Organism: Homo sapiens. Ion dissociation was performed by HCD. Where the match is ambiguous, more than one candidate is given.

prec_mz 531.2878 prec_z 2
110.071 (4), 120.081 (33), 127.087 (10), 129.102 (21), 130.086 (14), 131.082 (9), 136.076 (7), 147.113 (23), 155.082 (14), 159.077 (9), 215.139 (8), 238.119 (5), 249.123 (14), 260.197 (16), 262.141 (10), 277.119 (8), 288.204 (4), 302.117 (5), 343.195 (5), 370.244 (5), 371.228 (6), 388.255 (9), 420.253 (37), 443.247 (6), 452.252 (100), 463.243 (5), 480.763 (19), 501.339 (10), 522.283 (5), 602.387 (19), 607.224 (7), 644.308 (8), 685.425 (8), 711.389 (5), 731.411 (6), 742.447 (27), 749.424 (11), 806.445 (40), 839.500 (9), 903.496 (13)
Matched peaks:
127.09 → internal GP-CO
129.10 → y1-H2O+
130.09 → y1-NH3+
131.08 → a2+
147.11 → y1+
155.08 → internal GP
159.08 → b2+
215.14 → internal TL
238.12 → b3-H2O+
260.20 → y2+
302.12 → internal PGM[Oxidation]
343.20 → internal TLQ
370.24 → y3-H2O+
371.23 → y3-NH3+
388.26 → y3+
420.25 → y8-CH4SO++
443.25 → y8-H2O++
452.25 → y8++
480.76 → y9++
501.34 → y4+
522.28 → p-H2O++
602.39 → y5+
644.31 → internal PGM[Oxidation]TLQ
685.43 → y6-CH4SO+
731.41 → y6-H2O+
742.45 → y7-CH4SO+
749.42 → y6+
806.45 → y7+
839.50 → y8-CH4SO+
903.50 → y8+
Likeliest peptide: TGPGM[Oxidation]TLQLK [0.99]
Mods: oxidation on M5 | Elemental formula: C45H80N12O15S | Monoisotopic mass: 1060.5587 Da | Precursor error: +2.2 ppm | Matched intensity: 83%